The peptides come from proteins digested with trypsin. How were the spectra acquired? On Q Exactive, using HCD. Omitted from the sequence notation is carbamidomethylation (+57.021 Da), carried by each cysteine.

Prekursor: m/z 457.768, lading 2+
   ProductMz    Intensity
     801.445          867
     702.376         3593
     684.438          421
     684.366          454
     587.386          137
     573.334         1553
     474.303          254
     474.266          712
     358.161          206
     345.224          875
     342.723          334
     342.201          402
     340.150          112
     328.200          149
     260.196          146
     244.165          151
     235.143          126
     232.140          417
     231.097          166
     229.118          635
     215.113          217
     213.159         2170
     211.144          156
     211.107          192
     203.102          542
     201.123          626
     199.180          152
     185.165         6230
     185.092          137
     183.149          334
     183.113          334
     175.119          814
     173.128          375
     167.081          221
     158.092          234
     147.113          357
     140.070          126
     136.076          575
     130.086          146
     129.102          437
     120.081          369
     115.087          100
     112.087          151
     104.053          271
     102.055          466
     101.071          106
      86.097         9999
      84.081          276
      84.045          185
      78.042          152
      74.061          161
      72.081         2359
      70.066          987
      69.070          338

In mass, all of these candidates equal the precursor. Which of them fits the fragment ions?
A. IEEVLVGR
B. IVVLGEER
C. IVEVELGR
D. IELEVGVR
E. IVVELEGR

C

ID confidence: 0.99
Marked peaks: 72.081 (immonium V); 84.045 (immonium E-H2O); 86.097 (immonium L/I); 102.055 (immonium E); 112.087 (immonium R-NH3); 158.092 (y1-NH3); 175.119 (y1); 185.165 (a2); 201.123 (internal VE-CO); 211.107 (internal VE-H2O); 213.159 (b2); 215.113 (y2-NH3); 229.118 (internal VE); 232.140 (y2); 328.200 (y3-NH3); 340.150 (internal EVE-H2O); 342.201 (b3); 345.224 (y3); 358.161 (internal EVE); 474.266 (y4); 573.334 (y5); 684.366 (y6-H2O); 702.376 (y6); 801.445 (y7)